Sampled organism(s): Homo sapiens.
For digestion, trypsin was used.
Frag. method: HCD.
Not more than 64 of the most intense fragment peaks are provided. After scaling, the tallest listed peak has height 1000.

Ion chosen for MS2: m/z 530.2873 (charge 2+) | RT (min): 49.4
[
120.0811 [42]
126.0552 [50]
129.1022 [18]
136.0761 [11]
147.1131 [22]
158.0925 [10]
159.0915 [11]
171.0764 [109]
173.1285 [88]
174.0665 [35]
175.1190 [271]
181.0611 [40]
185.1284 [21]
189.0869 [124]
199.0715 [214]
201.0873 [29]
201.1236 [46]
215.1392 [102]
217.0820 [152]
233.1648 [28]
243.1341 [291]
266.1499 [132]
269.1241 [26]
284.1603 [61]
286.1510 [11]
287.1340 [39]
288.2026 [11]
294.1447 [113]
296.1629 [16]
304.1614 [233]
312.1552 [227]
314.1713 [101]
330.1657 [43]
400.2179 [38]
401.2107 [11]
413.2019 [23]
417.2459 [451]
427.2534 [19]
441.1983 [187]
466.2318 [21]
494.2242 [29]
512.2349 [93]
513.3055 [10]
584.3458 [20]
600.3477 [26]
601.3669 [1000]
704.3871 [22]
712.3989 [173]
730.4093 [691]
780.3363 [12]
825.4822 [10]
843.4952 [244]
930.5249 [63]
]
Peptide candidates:
1. ESLEALLQ[Deamidated]R (confidence 99%)
PTMs: deamidation on Q8; Formula: C45H78N12O17; Theoretical neutral mass: 1058.5608 Da; Mass error: -0.7 ppm; Bond coverage: 7 of 8; From protein: Pre-mRNA-processing factor 6 (PRPF6, O94906); Position in protein: 591-599; Taxon: Homo sapiens; Observed mass: 1058.560 Da
What each peak is:
* 158.0925 = y1-NH3
* 173.1285 = internal-SL-CO
* 175.1190 = y1
* 185.1284 = internal-AL
* 189.0869 = a2
* 199.0715 = b2-H2O
* 201.0873 = internal-EA
* 201.1236 = internal-SL
* 215.1392 = internal-LE-CO
* 217.0820 = b2
* 243.1341 = internal-LE
* 286.1510 = y2-H2O
* 287.1340 = y2-NH3
* 296.1629 = internal-LEA-H2O
* 304.1614 = y2
* 312.1552 = b3-H2O
* 314.1713 = internal-LEA
* 330.1657 = b3
* 400.2179 = y3-NH3
* 417.2459 = y3
* 427.2534 = internal-LEAL
* 441.1983 = b4-H2O
* 512.2349 = b5-H2O
* 513.3055 = y4-NH3
* 584.3458 = y5-NH3
* 601.3669 = y5
* 712.3989 = y6-H2O
* 730.4093 = y6
* 825.4822 = y7-H2O
* 843.4952 = y7
* 930.5249 = y8